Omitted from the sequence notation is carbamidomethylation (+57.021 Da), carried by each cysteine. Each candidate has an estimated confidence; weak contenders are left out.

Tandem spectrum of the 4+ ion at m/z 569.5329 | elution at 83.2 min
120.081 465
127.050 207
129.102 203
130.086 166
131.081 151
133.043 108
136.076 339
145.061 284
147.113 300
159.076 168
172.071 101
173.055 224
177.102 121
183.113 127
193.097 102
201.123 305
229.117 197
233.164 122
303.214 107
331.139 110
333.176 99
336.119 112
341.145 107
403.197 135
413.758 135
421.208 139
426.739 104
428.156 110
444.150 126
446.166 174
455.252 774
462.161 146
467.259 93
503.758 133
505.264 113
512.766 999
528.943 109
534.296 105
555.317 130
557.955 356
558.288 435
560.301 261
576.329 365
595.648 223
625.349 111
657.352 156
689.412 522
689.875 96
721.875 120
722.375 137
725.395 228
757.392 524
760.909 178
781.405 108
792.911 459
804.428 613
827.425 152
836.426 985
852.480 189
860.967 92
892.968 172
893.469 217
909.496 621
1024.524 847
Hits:
* DGNGFISAAELRHVM[+15.9949]TNLGEK [high, 99%]
Calculated mass: 2274.1063 Da | From protein: Calmodulin isoform X1 (LOC113505800, A0A7E5WVW2) | Residues: 100-120 | Organism: Trichoplusia ni | Observed mass: 2274.102 Da
Peaks accounted for:
- y1, 147.113
- y3, 333.176
- y5, 560.301
- y11++, 657.352
- y12++, 721.875
- y13++, 757.392
- y13+++, 505.264
- y14++, 792.911
- y14+++, 528.943
- y15++, 836.426
- y15+++, 557.955
- y16++, 892.968
- y16+++, 595.648
- b2, 173.055
- y1-H2O, 129.102
- y1-NH3, 130.086
- y11-CH4SO++, 625.349
- y12-CH4SO++, 689.875
- y13-CH4SO++, 725.395
- y14-CH4SO++, 760.909
- y15-CH4SO++, 804.428
- y15-H2O++, 827.425
- y16-CH4SO++, 860.967
- a2, 145.061
- immonium F, 120.081
- y15+++ 13C, 558.288
- y12++ 13C, 722.375
- y16++ 13C, 893.469

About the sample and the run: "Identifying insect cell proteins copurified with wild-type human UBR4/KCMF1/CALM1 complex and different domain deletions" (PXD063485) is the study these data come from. Taxon: Trichoplusia ni. Experimental condition: strain: High Five cells; material: purified recombinant human UBR4/KCMF1/CALM1 complex with copurified insect proteins; extract: HisTrap affinity and size-exclusion purification. Protease used: trypsin. Run on Orbitrap Exploris 480, fragmented with HCD.